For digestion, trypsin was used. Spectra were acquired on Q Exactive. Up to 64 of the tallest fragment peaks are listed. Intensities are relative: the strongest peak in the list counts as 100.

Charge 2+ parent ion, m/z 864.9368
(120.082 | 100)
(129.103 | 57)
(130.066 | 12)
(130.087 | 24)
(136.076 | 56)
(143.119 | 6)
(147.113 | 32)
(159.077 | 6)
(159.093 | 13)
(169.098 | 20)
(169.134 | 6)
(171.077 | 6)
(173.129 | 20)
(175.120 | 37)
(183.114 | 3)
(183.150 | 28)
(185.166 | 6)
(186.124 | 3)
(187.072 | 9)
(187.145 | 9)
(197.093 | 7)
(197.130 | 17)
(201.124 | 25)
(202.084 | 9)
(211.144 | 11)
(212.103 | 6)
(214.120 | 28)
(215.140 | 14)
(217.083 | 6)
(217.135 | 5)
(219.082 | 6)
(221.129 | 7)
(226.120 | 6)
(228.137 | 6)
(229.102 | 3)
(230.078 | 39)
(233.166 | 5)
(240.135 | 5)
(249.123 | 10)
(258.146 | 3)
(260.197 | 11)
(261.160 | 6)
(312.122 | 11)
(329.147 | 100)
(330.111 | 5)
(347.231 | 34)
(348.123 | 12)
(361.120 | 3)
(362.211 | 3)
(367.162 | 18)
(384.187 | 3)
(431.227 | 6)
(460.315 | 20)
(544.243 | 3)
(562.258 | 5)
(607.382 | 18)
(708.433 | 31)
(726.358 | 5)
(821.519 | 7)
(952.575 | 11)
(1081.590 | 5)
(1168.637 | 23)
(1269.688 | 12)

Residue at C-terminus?
Residue: lysine (K).

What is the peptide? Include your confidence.
VNDMTSEMITFLSIK - 90%

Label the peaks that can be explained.
ion	m/z
y1	147.113
y2	260.197
y3	347.231
y4	460.315
y5	607.382
y6	708.433
y7	821.519
y9	1081.590
y10	1168.637
y11	1269.688
b2	214.120
b3	329.147
y1-H2O	129.103
y1-NH3	130.087
b2-NH3	197.093
b3-NH3	312.122
a2	186.124
int LS-CO	173.129
int LS-H2O	183.114
int IT-CO	187.145
int IT-H2O	197.130
int LS	201.124
int ND-CO	202.084
int IT	215.140
int SE	217.083
int TF-CO	221.129
int ND	230.078
int FL-CO	233.166
int TF	249.123
int FL	261.160
int DMT-H2O	330.111
int DMT	348.123
int NDM	361.120
int ITF	362.211
imm F	120.082

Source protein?
Thiohydroximate-O-sulfate sulfur/sulfate-lyase (nitrile-forming) NSP1 (NSP1, Q9SDM9), residues 84 to 98; it is shared, with other genes numbering 2.

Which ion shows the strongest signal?
m/z 329.147 is due to b3, that is, the first 3 residues (VND), charge 1+.